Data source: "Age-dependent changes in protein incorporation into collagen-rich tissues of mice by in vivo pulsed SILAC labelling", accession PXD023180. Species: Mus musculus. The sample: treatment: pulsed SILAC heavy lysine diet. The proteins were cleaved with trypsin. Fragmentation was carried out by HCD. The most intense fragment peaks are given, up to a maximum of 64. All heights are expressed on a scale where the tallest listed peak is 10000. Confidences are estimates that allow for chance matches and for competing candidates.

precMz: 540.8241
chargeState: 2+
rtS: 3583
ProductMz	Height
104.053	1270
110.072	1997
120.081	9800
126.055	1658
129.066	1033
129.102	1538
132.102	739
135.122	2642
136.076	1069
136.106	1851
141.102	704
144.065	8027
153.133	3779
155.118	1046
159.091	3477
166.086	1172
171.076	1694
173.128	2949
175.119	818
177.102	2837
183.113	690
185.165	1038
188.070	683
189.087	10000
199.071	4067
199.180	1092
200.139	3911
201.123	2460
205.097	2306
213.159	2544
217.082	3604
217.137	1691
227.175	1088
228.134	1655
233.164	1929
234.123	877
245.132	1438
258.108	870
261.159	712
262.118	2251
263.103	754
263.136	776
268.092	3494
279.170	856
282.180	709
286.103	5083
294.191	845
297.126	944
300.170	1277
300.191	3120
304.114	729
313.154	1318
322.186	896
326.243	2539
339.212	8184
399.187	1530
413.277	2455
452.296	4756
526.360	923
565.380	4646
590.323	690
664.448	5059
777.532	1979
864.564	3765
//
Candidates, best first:
* DTSLVILWK(+6.02), probability 0.99
Modifications: a heavy SILAC label on K9 | Molecular formula: C45[13C]6H83N11O14 | Error: +1.3 ppm | Share of listed intensity explained: 58% | Bond coverage: 7 of 8 | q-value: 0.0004 | From protein: Myomesin 2 (Myom2, Q14BI5)
Peak annotations:
mz,ion
189.087,a(2)
339.212,y(2)
286.103,b(3)-H2O
664.448,y(5)
452.296,y(3)
565.380,y(4)
199.071,b(2)-H2O
153.133,y(1)
864.564,y(7)
217.082,b(2)
159.091,immonium W
300.191,int(SLV)
173.128,int(SL-CO)
135.122,y(1)-H2O
213.159,int(LV)
326.243,int(LVI)
201.123,int(SL)
413.277,int(SLVI)
777.532,y(6)
136.106,y(1)-NH3
399.187,b(4)-H2O
300.170,int(LW)
199.180,int(IL-CO)
227.175,int(IL)
185.165,int(LV-CO)
322.186,y(2)-NH3
304.114,b(3)
282.180,int(SLV-H2O)
183.113,int(SL-H2O)